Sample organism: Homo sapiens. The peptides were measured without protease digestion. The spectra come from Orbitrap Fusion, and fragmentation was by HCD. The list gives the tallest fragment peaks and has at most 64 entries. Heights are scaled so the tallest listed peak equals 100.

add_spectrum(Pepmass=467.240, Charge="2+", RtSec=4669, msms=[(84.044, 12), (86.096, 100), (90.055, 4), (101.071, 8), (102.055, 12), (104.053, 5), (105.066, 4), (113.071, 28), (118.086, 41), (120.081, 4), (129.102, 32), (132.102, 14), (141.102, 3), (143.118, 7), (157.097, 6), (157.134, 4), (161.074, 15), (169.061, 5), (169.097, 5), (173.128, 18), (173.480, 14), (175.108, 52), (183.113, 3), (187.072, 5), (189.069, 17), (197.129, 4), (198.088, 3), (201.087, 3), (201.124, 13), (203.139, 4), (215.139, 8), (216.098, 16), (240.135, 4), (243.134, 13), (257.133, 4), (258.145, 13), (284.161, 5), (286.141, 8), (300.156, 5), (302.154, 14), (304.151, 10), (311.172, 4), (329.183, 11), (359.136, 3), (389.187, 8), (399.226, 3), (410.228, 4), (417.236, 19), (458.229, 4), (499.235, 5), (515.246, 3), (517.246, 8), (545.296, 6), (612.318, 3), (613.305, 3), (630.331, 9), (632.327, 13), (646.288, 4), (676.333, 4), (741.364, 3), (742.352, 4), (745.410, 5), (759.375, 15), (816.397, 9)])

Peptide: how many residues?
Its length is 9 residues.

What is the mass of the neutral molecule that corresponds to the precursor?
Neutral mass = 2 × (m/z − 1.00728) = 932.465 Da.

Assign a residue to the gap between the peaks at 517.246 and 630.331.
The residue matching the gap of 113.085 is leucine or isoleucine (L/I), residue mass 113.084.

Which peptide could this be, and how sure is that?
GMISQLEGV - high, 99%

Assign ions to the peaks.
84.04,Imm-E-H2O
86.10,Imm-L/I
101.07,Imm-Q
102.06,Imm-E
104.05,Imm-M
118.09,y1
157.10,y2-H2O
161.07,a2
169.06,EG-H2O internal
173.13,IS-CO internal
175.11,y2
183.11,IS-H2O internal
187.07,EG internal
189.07,b2
198.09,SQ-H2O internal
201.12,IS internal
215.14,LE-CO internal
216.10,SQ internal
243.13,LE internal
286.14,y3-H2O
300.16,LEG internal
302.15,b3
304.15,y3
311.17,ISQ-H2O internal
329.18,ISQ internal
389.19,b4
399.23,y4-H2O
417.24,y4
458.23,SQLE internal
499.24,b5-H2O
517.25,b5
545.30,y5
612.32,b6-H2O
613.31,b6-NH3
630.33,b6
632.33,y6
741.36,b7-H2O
742.35,b7-NH3
745.41,y7
759.38,b7
816.40,b8

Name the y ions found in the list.
y1, y2, y3, y4, y5, y6 and y7.

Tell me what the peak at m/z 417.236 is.
m/z 417.236: y4, the last 4 residues (LEGV), charge 1+.

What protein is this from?
Copper-transporting ATPase 2 (ATP7B, P35670), residues 379 to 387.

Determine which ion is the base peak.
The m/z 86.096 peak is Imm-L/I, meaning the immonium ion of leucine or isoleucine.